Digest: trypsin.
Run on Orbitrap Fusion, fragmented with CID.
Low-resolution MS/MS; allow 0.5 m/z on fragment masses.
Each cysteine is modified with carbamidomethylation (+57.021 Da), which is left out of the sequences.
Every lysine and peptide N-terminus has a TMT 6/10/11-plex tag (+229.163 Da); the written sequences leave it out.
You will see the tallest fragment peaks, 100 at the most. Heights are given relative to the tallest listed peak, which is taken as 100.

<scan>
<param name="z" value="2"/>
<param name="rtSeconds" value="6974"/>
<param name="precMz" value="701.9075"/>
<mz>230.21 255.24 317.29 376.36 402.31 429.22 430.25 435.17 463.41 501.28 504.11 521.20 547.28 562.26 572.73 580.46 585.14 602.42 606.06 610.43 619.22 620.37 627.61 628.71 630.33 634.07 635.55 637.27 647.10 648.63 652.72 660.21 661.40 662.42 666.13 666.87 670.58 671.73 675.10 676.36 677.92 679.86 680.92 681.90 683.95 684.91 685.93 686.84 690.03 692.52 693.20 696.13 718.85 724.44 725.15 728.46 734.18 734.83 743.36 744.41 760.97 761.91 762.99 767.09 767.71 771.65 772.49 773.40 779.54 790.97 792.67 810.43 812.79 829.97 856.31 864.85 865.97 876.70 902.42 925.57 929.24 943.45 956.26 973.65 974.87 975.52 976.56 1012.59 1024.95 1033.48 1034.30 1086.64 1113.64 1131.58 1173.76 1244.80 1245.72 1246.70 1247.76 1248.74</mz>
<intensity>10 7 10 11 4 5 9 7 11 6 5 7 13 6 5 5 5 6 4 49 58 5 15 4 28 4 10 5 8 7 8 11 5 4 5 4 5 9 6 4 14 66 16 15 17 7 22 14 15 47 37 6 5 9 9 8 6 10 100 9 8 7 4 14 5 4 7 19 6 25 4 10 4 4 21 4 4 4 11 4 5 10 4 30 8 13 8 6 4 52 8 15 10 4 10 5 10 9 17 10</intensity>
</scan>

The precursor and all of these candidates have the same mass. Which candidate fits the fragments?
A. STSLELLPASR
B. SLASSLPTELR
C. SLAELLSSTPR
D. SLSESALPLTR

Selected: C, SLAELLSSTPR.

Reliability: 99%
Ions assigned:
* 743.36 = b5
* 692.52 = precursor-H2O^2
* 973.65 = y9
* 630.33 = b4
* 856.31 = b6
* 773.40 = y7
* 1086.64 = y10
* 547.28 = y5
* 902.42 = y8
* 660.21 = y6
* 317.29 = b1
* 1113.64 = b9-H2O
* 943.45 = b7
* 744.41 = b5 isotope
* 430.25 = b2
* 602.42 = a4
* 1012.59 = b8-H2O
* 501.28 = b3
* 661.40 = y6 isotope
* 925.57 = b7-H2O
* 1131.58 = b9
* 402.31 = a2